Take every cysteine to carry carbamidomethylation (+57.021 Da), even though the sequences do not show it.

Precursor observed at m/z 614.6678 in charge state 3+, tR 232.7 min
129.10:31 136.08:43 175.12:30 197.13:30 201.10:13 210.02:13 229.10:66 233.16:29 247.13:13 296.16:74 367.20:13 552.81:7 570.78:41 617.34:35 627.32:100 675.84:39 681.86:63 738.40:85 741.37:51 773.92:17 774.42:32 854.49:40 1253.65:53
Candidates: {"[Gln->pyro-Glu]-QIAALEEHLGYALFKR": 0.90}
PTMs: cyclisation to pyroglutamate on the N-terminus; Molecular formula: C86H132N22O23; Monoisotopic mass: 1840.9836 Da; Matched intensity: 51%; Cleavages seen: 7 of 15; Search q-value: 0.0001; Source protein: Transcriptional regulator (PP_1393, Q88N23); Position in protein: 39-54; Species: Pseudomonas putida; Observed mass: 1840.982 Da; Order not shown by the fragments: Q1-A3, H8-L9, G10-K15
Peak assignments: imm. Y 136.08, y1 175.12, a2 197.13, b3 296.16, b4 367.20, y9++ 552.81, y10++ 617.34, y11++ 681.86, y12++ 738.40, y13++ 773.92, y13++ 13C 774.42, y7 854.49

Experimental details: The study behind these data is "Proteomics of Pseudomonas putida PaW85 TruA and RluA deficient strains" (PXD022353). Species sampled: Pseudomonas putida KT2440. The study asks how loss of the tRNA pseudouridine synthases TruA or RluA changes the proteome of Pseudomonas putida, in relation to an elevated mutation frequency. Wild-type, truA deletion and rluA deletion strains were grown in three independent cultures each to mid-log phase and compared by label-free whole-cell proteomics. Conditions of this sample: strain: PaW85 (KT2440 isogenic); material: whole cells; genotype: rluA deletion; medium: M9 glucose + casamino acids; time: mid-log phase. The proteins underwent trypsin digestion. Which instrument? LTQ Orbitrap XL.